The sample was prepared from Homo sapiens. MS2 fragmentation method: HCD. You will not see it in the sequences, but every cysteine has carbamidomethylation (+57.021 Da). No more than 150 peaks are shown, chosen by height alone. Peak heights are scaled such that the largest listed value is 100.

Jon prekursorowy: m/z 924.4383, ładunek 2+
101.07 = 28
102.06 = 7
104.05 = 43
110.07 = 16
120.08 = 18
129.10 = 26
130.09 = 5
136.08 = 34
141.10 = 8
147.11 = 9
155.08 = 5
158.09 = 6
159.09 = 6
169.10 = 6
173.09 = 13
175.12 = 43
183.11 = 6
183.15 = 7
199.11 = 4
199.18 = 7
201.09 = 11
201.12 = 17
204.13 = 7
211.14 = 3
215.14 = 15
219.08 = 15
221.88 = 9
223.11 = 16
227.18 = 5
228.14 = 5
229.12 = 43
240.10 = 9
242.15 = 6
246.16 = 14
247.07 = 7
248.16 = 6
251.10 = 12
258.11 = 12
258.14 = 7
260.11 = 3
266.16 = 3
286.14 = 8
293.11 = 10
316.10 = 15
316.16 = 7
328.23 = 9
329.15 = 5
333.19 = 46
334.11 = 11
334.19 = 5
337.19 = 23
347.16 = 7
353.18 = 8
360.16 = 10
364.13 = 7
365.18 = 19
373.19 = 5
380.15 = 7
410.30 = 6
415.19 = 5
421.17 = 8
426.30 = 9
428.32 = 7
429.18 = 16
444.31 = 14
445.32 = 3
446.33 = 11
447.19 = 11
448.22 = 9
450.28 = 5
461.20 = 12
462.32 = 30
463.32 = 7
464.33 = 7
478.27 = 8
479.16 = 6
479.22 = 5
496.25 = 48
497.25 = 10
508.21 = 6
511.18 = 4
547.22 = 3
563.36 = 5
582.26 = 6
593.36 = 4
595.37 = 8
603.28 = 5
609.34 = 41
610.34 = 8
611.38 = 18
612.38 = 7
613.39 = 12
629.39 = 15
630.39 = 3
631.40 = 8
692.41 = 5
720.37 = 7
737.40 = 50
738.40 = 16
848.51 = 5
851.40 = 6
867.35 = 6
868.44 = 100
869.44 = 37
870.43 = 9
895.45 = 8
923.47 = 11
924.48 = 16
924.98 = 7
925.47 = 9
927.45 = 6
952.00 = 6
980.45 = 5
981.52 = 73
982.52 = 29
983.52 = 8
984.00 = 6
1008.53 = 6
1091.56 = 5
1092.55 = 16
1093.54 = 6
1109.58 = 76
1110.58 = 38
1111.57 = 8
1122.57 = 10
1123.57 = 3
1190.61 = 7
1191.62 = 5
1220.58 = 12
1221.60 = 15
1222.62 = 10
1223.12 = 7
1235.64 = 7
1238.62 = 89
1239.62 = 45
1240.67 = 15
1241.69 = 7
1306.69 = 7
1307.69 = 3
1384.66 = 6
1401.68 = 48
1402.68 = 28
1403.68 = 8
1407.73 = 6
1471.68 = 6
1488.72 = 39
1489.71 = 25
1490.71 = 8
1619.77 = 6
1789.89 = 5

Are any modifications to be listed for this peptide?
No.

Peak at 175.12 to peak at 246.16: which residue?
The observed gap, 71.04, agrees with the residue mass of alanine (A), 71.04.

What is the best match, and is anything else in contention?
- LDMSYEQLMQLYSAR (prob. 99%)

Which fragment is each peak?
868.44,y7
1238.62,y10
1109.58,y9
981.52,y8
737.40,y6
496.25,y4
1401.68,y11
333.19,y3
1239.62,y10 isotope
104.05,imm(M)
175.12,y1
229.12,b2
609.34,y5
1488.72,y12
1110.58,y9 isotope
869.44,y7 isotope
136.08,imm(Y)
982.52,y8 isotope
101.07,imm(Q)
1402.68,y11 isotope
1489.71,y12 isotope
201.12,a2
738.40,y6 isotope
429.18,b4-H2O
223.11,SY-CO internal
1092.55,y9-NH3
219.08,MS internal
316.10,DMS-H2O internal
1221.60,y10-NH3
246.16,y2
258.11,EQ internal
251.10,SY internal
334.11,DMS internal
447.19,b4
293.11,YE internal
360.16,b3
497.25,y4 isotope
240.10,EQ-H2O internal
610.34,y5 isotope
1490.71,y12 2nd isotope
1403.68,y11 2nd isotope
421.17,YEQ internal
983.52,y8 2nd isotope
720.37,y6-NH3
247.07,DM internal
102.06,imm(E)
316.16,y3-NH3
380.15,SYE internal
242.15,QL internal
867.35,b7
851.40,y7-NH3
158.09,y1-NH3
1384.66,y11-NH3
1471.68,y12-NH3
508.21,SYEQ internal
1619.77,y13
373.19,QLM internal
980.45,b8
334.19,y3 isotope
479.22,y4-NH3
260.11,MQ internal

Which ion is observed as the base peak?
m/z 868.44 is y7: the last 7 residues (MQLYSAR), charge 1+.

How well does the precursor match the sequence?
Using the theoretical m/z of 924.4370, one obtains an error of +1.5 ppm.